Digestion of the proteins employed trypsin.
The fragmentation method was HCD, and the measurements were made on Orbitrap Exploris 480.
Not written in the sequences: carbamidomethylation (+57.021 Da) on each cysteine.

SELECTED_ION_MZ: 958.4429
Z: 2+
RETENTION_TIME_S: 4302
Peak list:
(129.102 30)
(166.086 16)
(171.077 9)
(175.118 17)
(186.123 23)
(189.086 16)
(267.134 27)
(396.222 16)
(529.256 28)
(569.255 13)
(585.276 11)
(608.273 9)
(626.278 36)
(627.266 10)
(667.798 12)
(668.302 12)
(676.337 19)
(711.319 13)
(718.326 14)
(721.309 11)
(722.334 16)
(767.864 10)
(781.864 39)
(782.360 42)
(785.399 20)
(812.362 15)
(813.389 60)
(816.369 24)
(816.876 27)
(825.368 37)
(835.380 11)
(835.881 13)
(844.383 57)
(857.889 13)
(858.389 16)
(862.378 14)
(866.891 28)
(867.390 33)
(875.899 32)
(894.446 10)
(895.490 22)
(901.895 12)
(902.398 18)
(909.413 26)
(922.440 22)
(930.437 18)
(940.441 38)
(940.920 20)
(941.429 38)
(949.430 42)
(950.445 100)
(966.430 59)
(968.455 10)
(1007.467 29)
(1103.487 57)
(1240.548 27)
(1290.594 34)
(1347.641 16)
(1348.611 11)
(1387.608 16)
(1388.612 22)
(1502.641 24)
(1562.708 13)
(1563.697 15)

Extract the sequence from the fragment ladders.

Given a precursor m/z of 958.4429 and a charge of 2+, the neutral mass equals 1914.871 Da.

y series, C-terminal end first, starting from the mass of water plus a proton (19.018):
y1 166.086: +147.068 = F
y2 267.134: +101.048 = T
y ion 569.255: +302.121 = a gap (residues unknown)
y ion 626.278: +57.023 = G
y ion 812.362: +186.084 = W
y ion 909.413: +97.051 = P
y ion 966.430: +57.017 = G
y ion 1103.487: +137.057 = H
y ion 1240.548: +137.061 = H
y ion 1387.608: +147.060 = F
y ion 1502.641: +115.033 = D
What is left from the last y ion to MH+: 413.24 = a gap (residues unknown)

Reading from the N-terminal end, the b series starts at a proton (1.007):
b ion 529.256: +528.249 = a gap (residues unknown)
b ion 676.337: +147.081 = F
b ion 813.389: +137.052 = H
b ion 950.445: +137.056 = H
b ion 1007.467: +57.022 = G
b ion 1290.594: +283.127 = a gap that fits P + W (order open)
b ion 1562.708: +272.114 = a gap (residues unknown)
Step from the final b ion to the whole peptide (MH+ - H2O): 335.16 = a gap (residues unknown)

Given the precursor mass, the b ion at 1562.708 and the y ion at 569.255 break bonds that are 215.08 apart: a gap that fits N + T, or Q + S (order open)
Given the precursor mass, the b ion at 1562.708 and the y ion at 267.134 break bonds that are 87.04 apart: S

These steps get as far as <gap 413.24>DFHHGPWG<gap 215.08>STF, leaving the gaps open.

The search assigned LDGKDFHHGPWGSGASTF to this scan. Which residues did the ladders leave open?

LDGK weighs 413.227, for the gap of 413.24.
SGA weighs 215.091, for the gap of 215.08.
Calculated mass 1914.865 Da; observed 1914.871 Da.

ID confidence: confident, 99%
Peak identities: 166.09 y1 | 171.08 ST-18 internal | 186.12 GK internal | 189.09 ST internal | 267.13 y2 | 396.22 b4-18 | 529.26 b5 | 569.26 y6 | 608.27 y7-18 | 626.28 y7 | 676.34 b6 | 781.86 b15^2+ | 782.36 b15^2+ isotope | 812.36 y8 | 813.39 b7 | 816.37 b16-18^2+ | 816.88 b16-18^2+ isotope | 825.37 b16^2+ | 835.38 y16-18^2+ | 835.88 y16-18^2+ isotope | 844.38 y16^2+ | 866.89 b17-18^2+ | 867.39 b17-17^2+ | 875.90 b17^2+ | 901.90 y17^2+ | 902.40 y17^2+ isotope | 909.41 y9 | 949.43 p-18^2+ | 950.45 b8 | 966.43 y10 | 1007.47 b9 | 1103.49 y11 | 1240.55 y12 | 1290.59 b11 | 1387.61 y13 | 1388.61 y13 isotope | 1502.64 y14 | 1562.71 b15